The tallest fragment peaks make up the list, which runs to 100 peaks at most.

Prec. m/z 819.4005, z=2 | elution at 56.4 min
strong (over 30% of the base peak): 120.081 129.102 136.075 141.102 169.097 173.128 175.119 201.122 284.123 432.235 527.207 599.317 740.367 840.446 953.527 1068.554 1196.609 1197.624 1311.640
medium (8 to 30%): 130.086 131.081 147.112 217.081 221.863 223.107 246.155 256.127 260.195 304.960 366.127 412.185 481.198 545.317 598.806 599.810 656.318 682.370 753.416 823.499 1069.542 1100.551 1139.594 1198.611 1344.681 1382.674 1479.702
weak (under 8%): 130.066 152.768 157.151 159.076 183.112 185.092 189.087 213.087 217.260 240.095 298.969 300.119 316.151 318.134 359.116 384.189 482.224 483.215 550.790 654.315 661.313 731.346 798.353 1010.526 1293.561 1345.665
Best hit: SAPADGADLSAHLWAR (firm, 99%)
Precursor error: -5.7 ppm
Share of listed intensity explained: 63%
Protein: 5'-nucleotidase domain containing 2 (Nt5dc2, A0A2I3BR81)
Identified fragments: 740.367 is y14^2, 173.128 is int(LS-CO), 840.446 is y7, 284.123 is int(PAD), 1068.554 is y9, 1196.609 is y11, 953.527 is y8, 201.122 is int(LS), 175.119 is y1, 527.207 is int(PADGAD), 1311.640 is y12, 169.097 is int(AP), 432.235 is y3, 141.102 is int(AP-CO), 682.370 is y5, 753.416 is y6, 1382.674 is y13, 256.127 is b3, 545.317 is y4, 131.081 is a2, 246.155 is y2, 481.198 is b6-H2O, 656.318 is y12^2, 1139.594 is y10, 598.806 is y11^2, 316.151 is int(DLS), 159.076 is b2, 798.353 is b9, 359.116 is int(DGAD), 183.112 is int(LS-H2O)

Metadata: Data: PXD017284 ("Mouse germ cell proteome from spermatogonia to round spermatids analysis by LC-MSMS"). The sample was sourced from Mus musculus. Recorded for this sample: material: male germ cells; fraction: fraction 2. Protease: trypsin. Instrument: Q Exactive HF; fragmentation: HCD.